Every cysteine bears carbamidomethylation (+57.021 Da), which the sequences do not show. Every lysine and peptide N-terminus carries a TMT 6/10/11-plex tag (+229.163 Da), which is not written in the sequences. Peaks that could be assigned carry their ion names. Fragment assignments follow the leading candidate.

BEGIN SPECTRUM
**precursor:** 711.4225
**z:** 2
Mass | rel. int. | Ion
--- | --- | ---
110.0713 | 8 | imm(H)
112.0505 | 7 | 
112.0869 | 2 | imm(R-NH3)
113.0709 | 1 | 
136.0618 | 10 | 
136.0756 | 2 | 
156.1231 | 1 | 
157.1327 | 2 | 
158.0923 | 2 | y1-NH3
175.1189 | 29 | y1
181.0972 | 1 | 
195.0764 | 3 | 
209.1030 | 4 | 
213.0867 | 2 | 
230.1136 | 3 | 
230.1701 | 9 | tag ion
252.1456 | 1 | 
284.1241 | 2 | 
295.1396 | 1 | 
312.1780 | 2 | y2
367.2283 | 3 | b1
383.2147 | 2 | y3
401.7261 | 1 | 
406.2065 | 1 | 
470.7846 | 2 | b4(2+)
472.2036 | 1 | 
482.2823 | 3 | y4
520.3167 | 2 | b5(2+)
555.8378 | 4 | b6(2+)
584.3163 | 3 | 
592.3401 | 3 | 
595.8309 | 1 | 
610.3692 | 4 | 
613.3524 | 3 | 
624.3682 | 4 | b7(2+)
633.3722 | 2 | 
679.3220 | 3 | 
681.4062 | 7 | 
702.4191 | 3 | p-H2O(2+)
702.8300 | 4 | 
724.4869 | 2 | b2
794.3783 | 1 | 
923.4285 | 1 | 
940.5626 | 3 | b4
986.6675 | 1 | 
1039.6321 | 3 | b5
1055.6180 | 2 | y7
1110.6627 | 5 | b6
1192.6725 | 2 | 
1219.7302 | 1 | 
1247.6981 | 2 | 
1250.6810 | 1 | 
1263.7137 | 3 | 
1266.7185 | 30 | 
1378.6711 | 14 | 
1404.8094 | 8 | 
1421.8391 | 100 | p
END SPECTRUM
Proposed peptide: HKSEVAHR
Assignment confidence: 0.99
Modifications: only the fixed ones; Molecular formula: C56[13C]8H106N18[15N]2O16; Calculated monoisotopic mass: 1420.8305 Da; Share of listed intensity explained: 58%; Cleavages seen: 6 of 7; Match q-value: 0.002; Protein's organism: Homo sapiens; Measured neutral mass: 1420.830 Da; Order not fixed by the main ion series: S3-E4

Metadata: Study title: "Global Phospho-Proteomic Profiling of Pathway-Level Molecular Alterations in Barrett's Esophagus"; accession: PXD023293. Sample source (organism): Homo sapiens. Sample details: material: esophageal biopsy; multiplexed: Barrett's esophagus, paired adjacent normal and non-Barrett's control biopsies. The protease here was trypsin. MS instrument: Q Exactive HF-X. Charge deconvolution was applied to those fragments whose charge was readable.